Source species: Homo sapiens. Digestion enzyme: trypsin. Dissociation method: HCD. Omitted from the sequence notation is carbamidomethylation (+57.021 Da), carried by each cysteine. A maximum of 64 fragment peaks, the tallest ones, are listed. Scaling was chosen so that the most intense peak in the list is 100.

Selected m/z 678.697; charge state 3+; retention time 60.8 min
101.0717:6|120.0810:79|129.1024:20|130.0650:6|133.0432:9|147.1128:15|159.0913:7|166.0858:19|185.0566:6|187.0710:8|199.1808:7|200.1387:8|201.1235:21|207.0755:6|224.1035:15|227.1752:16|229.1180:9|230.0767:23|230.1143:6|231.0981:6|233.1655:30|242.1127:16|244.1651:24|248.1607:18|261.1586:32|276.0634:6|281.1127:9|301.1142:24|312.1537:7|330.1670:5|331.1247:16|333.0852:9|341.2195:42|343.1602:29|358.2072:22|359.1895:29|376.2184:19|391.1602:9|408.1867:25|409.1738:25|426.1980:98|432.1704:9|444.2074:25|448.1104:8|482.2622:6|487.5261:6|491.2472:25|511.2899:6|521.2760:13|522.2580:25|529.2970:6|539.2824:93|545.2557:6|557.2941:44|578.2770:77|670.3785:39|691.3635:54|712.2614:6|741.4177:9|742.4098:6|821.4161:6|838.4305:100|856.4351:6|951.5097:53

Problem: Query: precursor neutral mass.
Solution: Mass (neutral) 2033.069 Da, computed as (m/z − 1.00728) × 3.

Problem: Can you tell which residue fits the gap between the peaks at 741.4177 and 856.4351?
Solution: Subtraction gives 115.0174, which matches the residue mass of aspartate (D) (115.0269).

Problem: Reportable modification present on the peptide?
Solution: Yes. To report: acetylation on the N-terminus.

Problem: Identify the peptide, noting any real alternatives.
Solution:
* (ac)-QATTIIADNIIFLSDQTK (0.99)

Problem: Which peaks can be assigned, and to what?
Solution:
101.0717: imm Q
120.0810: imm F
129.1024: y1-H2O
147.1128: y1
187.0710: int AD
199.1808: int II-CO
201.1235: int LS
224.1035: b2-H2O
227.1752: int II
230.0767: int DN
230.1143: int QT
233.1655: int IF-CO
242.1127: b2
248.1607: y2
261.1586: int IF
301.1142: int ADN
331.1247: int SDQ
341.2195: int NII
343.1602: b3
358.2072: y3-H2O
359.1895: y3-NH3
376.2184: y3
426.1980: b4-H2O
432.1704: int SDQT
444.2074: b4
491.2472: y4
529.2970: a5
539.2824: b5-H2O
557.2941: b5
578.2770: y5
670.3785: b6
691.3635: y6
741.4177: b7
821.4161: y7-NH3
838.4305: y7
856.4351: b8
951.5097: y8